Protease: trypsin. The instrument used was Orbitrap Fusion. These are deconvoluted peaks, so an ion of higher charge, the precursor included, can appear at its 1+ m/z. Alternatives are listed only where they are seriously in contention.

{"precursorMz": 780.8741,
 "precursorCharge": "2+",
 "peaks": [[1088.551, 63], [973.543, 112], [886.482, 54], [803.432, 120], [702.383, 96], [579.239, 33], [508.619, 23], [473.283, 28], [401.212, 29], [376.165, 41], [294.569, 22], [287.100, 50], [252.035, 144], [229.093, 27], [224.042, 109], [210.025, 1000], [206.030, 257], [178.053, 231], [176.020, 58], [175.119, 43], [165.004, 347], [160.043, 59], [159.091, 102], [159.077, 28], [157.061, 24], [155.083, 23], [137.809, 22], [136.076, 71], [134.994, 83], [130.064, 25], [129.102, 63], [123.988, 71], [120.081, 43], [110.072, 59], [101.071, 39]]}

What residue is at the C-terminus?
Arginine, i.e. R.

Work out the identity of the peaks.
175.12 y1, 473.28 y4, 702.38 y7, 803.43 y8, 973.54 y10, 1088.55 y11, 287.10 b3, 101.07 immonium Q, 159.09 immonium W

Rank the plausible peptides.
GDNWDGLTGTAGLQR (prob. 99%)